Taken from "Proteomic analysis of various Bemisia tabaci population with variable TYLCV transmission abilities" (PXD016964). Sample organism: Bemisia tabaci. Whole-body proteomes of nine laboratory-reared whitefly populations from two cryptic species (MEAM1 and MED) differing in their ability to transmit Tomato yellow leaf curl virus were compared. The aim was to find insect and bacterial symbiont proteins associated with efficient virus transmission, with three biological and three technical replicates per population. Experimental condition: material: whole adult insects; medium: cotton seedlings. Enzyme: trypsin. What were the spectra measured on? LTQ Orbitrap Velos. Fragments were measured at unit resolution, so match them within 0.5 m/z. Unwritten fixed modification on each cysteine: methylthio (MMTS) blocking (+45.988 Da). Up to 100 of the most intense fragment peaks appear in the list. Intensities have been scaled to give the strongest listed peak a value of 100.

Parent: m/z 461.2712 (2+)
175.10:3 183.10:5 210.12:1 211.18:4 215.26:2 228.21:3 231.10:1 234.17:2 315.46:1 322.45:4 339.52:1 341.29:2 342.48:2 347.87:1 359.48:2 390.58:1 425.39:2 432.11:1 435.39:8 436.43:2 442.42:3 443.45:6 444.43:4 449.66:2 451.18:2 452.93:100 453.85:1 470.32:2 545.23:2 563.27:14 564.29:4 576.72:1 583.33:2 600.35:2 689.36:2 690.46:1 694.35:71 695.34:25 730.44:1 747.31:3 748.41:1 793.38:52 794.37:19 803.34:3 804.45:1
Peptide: KVMQLFR
Confidence in the match: 99%
Competing matches: n/a
PTMs: none | Chemical formula: C42H72N12O9S | Theoretical neutral mass: 920.5266 Da | Share of listed intensity explained: 56% | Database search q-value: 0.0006 | Organism: Bemisia tabaci | Neutral mass: 920.528 Da
Peak identities: 175.10 -> y(1) | 435.39 -> y(3) | 563.27 -> y(4) | 694.35 -> y(5) | 793.38 -> y(6) | 228.21 -> b(2) | 747.31 -> b(6) | 211.18 -> b(2)-NH3 | 436.43 -> y(3) M+1 | 564.29 -> y(4) M+1 | 695.34 -> y(5) M+1 | 748.41 -> b(6) M+1 | 794.37 -> y(6) M+1